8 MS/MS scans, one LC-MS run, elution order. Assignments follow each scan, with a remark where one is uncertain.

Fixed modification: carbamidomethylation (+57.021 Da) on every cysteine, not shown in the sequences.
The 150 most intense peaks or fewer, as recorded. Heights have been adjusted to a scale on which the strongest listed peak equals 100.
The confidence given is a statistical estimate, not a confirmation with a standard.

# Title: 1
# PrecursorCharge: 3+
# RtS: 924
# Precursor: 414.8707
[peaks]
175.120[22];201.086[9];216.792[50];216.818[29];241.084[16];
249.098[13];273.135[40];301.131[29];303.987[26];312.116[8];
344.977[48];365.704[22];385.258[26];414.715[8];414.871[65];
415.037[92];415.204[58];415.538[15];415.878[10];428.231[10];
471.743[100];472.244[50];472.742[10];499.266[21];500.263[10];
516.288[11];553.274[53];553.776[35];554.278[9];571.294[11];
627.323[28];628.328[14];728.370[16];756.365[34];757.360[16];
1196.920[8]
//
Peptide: HYPDREAQAR
Certainty: 90%
Matched intensity: 52%
Protein: Neurosecretory protein VGF (VGF, P86435)
Measured neutral mass: 1241.590 Da
Identified fragments: 175.120 = y1, 201.086 = int(EA), 273.135 = a2, 301.131 = b2, 365.704 = y6++, 414.871 = precursor+++, 415.204 = precursor+++ 13C, 415.538 = precursor+++ 13C2, 428.231 = y4-NH3, 471.743 = y8++, 472.244 = y8++ 13C, 472.742 = y8++ 13C2, 553.274 = y9++, 553.776 = y9++ 13C, 554.278 = y9++ 13C2

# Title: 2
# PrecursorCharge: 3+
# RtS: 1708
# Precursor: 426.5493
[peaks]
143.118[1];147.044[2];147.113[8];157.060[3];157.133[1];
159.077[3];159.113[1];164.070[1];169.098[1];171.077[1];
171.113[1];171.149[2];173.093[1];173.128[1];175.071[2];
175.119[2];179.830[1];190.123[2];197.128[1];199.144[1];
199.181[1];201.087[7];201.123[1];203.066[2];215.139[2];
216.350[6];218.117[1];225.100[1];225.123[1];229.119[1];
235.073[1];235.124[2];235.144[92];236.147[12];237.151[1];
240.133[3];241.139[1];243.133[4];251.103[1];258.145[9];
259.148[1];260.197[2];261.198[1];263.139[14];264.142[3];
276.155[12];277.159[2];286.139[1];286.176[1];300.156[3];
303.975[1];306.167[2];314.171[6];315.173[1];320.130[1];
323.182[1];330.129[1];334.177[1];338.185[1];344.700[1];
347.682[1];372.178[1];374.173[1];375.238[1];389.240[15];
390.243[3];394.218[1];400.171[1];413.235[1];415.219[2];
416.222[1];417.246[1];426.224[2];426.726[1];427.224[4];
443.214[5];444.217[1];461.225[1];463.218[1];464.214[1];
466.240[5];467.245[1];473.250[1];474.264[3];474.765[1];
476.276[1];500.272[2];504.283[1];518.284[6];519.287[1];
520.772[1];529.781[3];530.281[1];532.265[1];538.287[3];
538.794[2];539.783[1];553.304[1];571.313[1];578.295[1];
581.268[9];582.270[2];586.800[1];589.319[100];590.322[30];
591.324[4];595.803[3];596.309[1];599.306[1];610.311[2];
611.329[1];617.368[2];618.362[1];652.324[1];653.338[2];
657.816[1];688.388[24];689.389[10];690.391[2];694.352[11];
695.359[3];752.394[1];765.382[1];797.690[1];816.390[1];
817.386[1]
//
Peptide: SDQSRLDSELK
Certainty: 80%
Other candidates: another sequence or form - 20%
Measured neutral mass: 1276.626 Da
Identified fragments: 147.113 = y1, 175.071 = a2, 203.066 = b2, 260.197 = y2, 261.198 = y2 13C, 389.240 = y3, 390.243 = y3 13C, 474.264 = y8++, 474.765 = y8++ 13C, 476.276 = y4, 529.781 = y9-NH3++, 530.281 = y9-NH3++ 13C, 538.287 = y9++, 538.794 = y9++ 13C, 586.800 = y10-H2O++, 595.803 = y10++, 596.309 = y10++ 13C
Probably co-isolated: YVAEIEK, charge 2, m/z 426.23; its peaks: 263.139 = b2, 276.155 = y2, 334.177 = b3, 463.218 = b4, 518.284 = y4, 589.319 = y5, 688.388 = y6

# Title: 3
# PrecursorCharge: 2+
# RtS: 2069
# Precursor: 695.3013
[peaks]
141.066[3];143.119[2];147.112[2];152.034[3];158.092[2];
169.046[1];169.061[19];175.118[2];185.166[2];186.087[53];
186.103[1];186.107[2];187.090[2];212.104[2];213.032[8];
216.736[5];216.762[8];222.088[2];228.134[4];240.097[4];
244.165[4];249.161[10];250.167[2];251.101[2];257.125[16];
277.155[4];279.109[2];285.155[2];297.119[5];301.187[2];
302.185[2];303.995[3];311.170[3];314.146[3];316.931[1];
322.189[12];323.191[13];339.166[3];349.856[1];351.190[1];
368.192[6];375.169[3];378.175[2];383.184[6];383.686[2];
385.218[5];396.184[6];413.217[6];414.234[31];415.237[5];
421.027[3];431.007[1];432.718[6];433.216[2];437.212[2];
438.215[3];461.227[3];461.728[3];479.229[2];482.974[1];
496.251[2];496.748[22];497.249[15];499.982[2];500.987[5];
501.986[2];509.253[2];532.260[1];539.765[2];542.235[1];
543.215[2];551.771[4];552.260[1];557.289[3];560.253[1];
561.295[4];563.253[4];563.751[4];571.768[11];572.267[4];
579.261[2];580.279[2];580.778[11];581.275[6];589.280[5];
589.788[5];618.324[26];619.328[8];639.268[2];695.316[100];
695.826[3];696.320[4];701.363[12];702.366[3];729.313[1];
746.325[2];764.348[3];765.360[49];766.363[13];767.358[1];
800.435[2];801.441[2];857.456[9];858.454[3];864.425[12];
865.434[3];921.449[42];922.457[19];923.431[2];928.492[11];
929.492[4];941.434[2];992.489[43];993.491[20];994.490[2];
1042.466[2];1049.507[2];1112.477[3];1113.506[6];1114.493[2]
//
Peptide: no reliable match
Measured neutral mass: 1388.588 Da

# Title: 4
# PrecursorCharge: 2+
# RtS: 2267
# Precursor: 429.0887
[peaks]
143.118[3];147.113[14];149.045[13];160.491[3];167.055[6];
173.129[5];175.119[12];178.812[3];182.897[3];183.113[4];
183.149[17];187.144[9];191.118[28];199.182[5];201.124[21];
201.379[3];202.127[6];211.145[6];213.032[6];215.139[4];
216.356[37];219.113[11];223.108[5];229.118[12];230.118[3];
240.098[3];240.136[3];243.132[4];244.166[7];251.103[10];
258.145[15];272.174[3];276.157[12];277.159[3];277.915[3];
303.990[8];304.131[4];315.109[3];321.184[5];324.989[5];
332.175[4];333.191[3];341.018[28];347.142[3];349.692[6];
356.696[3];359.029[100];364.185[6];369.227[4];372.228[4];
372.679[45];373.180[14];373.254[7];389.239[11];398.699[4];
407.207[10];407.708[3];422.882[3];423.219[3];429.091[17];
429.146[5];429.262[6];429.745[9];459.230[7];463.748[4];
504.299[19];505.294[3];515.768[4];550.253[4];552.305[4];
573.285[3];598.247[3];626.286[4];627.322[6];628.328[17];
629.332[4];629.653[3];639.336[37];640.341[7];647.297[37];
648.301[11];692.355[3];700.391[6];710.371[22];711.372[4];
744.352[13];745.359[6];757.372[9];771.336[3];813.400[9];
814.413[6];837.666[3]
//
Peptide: no peptide assigned
Measured neutral mass: 856.163 Da

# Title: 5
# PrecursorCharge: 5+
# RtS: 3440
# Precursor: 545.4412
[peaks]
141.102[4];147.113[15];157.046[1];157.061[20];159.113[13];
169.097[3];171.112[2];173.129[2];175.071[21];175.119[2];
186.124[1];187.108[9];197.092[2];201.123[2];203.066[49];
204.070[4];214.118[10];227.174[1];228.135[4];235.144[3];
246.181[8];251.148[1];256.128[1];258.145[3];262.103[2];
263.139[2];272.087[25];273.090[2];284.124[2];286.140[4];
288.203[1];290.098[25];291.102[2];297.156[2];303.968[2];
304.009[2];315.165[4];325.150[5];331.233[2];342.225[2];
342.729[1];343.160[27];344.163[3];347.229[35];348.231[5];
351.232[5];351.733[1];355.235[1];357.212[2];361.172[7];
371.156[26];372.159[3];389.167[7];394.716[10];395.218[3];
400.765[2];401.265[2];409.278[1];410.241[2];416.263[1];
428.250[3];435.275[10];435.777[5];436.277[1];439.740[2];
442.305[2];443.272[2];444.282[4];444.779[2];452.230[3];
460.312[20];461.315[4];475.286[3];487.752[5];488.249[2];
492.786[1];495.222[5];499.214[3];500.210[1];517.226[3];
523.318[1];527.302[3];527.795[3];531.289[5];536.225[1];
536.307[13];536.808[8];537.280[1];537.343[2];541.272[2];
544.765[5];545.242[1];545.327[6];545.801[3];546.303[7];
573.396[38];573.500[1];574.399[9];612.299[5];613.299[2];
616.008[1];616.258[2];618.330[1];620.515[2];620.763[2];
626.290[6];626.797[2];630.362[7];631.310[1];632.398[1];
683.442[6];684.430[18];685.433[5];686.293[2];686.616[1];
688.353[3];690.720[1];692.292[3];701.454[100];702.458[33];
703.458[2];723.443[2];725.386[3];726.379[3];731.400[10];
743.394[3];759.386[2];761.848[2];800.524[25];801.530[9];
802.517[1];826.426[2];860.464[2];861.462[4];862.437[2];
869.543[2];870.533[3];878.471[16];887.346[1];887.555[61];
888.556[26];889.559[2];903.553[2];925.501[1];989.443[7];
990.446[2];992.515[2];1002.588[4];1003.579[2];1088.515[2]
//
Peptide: no reliable match
Measured neutral mass: 2722.170 Da
Some peaks fit a peptide that may have been co-isolated: SDSVQLLTVK, charge 2, m/z 545.31; its peaks: 147.113 = y1, 203.066 = b2, 246.181 = y2, 290.098 = b3, 347.229 = y3, 389.167 = b4, 460.312 = y4, 517.226 = b5, 573.396 = y5, 701.454 = y6, 743.394 = b7, 800.524 = y7, 887.555 = y8, 1002.588 = y9

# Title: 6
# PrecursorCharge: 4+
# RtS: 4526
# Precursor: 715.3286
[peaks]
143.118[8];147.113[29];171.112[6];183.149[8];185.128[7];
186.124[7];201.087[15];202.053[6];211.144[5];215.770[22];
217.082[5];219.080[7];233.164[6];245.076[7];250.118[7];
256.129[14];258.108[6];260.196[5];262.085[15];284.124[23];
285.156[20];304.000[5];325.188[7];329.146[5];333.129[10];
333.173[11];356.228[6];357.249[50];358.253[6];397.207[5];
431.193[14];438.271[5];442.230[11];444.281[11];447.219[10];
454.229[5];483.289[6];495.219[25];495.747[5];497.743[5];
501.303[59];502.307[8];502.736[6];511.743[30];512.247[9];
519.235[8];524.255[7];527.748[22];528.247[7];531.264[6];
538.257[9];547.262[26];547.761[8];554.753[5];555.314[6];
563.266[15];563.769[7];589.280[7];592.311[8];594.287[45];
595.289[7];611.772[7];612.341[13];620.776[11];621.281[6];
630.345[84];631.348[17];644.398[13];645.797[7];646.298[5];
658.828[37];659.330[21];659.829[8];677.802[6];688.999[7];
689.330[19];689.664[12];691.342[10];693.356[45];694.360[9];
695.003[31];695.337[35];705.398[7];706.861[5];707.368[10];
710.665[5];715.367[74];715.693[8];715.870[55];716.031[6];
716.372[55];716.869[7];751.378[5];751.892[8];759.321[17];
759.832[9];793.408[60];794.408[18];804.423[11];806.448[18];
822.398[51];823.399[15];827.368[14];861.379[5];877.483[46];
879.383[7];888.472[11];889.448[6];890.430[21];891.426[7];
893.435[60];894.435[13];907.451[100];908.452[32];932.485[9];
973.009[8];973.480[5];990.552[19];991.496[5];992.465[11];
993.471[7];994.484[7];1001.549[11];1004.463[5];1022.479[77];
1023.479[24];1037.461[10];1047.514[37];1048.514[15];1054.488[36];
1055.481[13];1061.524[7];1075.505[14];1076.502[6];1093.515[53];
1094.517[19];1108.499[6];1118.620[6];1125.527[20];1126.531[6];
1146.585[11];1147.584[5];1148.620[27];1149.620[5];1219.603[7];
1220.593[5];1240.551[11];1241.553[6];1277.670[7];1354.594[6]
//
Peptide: no peptide assigned
Measured neutral mass: 2857.285 Da
Some peaks fit a peptide that may have been co-isolated: GLNVDQLNMLGEK, charge 2, m/z 715.87; its peaks: 147.113 = y1, 171.112 = b2, 285.156 = b3, 691.342 = y6, 804.423 = y7, 932.485 = y8, 1047.514 = y9, 1146.585 = y10

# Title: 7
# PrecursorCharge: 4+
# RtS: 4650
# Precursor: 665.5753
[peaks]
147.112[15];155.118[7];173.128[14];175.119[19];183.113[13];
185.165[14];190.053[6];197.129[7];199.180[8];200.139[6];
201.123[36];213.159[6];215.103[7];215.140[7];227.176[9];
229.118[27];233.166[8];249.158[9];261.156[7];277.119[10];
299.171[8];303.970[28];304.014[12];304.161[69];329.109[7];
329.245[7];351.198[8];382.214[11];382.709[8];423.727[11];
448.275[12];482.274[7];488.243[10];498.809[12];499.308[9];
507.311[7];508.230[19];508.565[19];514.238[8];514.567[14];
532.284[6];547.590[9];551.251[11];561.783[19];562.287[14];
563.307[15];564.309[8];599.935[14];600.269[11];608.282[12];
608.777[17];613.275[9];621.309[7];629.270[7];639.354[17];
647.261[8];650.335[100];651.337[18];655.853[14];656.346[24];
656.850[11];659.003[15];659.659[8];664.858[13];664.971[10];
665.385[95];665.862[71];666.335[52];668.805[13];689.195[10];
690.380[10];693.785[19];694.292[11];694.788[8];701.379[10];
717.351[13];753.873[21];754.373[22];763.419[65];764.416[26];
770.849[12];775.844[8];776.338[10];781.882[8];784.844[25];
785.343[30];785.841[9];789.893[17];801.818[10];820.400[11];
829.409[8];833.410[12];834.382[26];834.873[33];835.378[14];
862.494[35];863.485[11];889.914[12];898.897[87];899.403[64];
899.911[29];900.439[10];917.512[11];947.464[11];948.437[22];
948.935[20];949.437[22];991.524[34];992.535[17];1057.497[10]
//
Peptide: no confident match
Measured neutral mass: 2658.272 Da

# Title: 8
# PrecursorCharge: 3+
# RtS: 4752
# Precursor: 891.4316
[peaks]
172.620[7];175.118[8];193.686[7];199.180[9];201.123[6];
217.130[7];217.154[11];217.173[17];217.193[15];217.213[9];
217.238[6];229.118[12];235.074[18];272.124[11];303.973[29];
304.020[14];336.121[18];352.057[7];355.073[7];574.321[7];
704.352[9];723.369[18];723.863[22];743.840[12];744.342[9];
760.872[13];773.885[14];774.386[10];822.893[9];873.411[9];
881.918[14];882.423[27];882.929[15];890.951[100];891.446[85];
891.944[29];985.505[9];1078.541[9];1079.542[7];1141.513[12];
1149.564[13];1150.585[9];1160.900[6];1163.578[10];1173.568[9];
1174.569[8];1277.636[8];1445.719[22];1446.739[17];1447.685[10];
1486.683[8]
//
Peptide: unidentified
Measured neutral mass: 2671.273 Da
Some peaks fit a peptide that may have been co-isolated: SM[Oxidation]TPAQADLEFLENAK, charge 2, m/z 890.93; its peaks: 235.074 = b2, 336.121 = b3, 574.321 = y5, 1078.541 = y9, 1277.636 = y11, 1445.719 = y13

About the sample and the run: The sample was sourced from Bos taurus. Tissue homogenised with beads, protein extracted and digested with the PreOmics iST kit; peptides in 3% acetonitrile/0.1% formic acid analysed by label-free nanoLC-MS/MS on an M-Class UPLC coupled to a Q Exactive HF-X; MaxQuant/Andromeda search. Sample details: material: hypothalamic arcuate nucleus. Digestion was done with trypsin. The spectra were recorded with HCD fragmentation.